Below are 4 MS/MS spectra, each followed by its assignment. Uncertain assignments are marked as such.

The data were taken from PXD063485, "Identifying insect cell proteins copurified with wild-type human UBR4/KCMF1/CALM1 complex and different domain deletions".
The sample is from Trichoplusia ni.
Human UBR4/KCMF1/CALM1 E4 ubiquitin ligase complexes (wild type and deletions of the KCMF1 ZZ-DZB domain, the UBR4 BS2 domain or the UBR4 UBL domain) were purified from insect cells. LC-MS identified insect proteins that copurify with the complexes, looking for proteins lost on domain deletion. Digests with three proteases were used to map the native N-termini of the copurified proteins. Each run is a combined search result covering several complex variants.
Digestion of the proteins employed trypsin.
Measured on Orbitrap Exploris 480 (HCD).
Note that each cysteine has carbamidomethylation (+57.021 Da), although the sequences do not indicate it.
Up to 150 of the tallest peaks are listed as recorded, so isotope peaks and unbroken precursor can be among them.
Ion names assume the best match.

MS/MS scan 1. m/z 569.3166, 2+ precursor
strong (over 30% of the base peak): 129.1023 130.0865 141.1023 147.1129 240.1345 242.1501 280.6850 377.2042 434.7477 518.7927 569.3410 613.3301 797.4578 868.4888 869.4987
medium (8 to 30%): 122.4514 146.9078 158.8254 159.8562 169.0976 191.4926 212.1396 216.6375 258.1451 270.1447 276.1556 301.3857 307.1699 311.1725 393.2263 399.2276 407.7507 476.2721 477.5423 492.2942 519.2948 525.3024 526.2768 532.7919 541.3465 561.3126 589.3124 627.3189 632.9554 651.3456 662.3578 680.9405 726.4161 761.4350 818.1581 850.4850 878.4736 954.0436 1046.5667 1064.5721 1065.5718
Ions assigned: no ion series assigned
Best hit: unidentified

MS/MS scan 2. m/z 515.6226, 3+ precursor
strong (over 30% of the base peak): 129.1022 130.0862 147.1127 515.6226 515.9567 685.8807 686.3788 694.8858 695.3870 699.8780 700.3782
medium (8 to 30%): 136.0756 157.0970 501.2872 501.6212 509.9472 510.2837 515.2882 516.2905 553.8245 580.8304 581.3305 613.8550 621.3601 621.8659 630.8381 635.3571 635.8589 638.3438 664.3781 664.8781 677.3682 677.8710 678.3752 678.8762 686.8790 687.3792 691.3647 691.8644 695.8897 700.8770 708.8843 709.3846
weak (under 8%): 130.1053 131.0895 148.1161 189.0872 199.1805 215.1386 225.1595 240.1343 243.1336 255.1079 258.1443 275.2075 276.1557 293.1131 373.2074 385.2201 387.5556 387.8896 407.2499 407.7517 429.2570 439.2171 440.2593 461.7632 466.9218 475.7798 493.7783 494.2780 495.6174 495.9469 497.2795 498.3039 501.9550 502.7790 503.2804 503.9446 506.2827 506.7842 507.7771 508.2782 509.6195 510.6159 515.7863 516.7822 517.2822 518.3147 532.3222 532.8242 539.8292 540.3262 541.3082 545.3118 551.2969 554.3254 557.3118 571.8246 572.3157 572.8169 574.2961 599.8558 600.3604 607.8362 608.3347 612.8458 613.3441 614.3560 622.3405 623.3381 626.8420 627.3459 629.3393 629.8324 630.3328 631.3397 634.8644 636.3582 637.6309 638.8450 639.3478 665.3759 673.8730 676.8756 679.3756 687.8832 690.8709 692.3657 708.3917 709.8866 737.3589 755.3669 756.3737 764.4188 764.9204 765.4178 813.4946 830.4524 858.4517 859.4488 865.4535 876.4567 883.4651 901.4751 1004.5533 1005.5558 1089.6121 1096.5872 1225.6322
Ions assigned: no ion series assigned
Best hit: no confident match

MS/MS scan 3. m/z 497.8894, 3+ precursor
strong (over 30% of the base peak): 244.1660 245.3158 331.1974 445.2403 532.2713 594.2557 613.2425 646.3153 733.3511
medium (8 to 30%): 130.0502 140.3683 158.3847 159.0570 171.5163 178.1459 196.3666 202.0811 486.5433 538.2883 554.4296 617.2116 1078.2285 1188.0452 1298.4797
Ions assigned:
internal SN	202.08
y2	244.17
y3	331.20
y4	445.24
y5	532.27
b5-NH3	613.24
y6	646.32
y7	733.35
Best hit: QKEEDESNSNSPK - 0.98

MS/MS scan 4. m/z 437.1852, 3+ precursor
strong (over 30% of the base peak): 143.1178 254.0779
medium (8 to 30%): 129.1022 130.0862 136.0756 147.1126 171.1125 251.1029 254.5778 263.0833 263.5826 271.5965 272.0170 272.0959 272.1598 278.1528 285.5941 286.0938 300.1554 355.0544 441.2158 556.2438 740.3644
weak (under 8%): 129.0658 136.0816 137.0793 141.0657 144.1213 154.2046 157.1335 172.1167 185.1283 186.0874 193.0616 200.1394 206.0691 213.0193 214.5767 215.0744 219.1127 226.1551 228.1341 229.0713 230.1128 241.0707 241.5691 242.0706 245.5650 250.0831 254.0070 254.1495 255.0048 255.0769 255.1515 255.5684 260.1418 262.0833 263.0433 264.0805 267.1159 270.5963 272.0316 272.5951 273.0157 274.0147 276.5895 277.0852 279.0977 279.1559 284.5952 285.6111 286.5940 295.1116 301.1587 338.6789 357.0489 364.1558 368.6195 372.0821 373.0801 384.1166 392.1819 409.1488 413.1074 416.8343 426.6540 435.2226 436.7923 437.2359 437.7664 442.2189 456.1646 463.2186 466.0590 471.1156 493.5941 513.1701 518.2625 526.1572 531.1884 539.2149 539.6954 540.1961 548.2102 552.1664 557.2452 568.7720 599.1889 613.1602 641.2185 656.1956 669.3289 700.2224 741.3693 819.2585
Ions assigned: no ion series assigned
Best hit: unassigned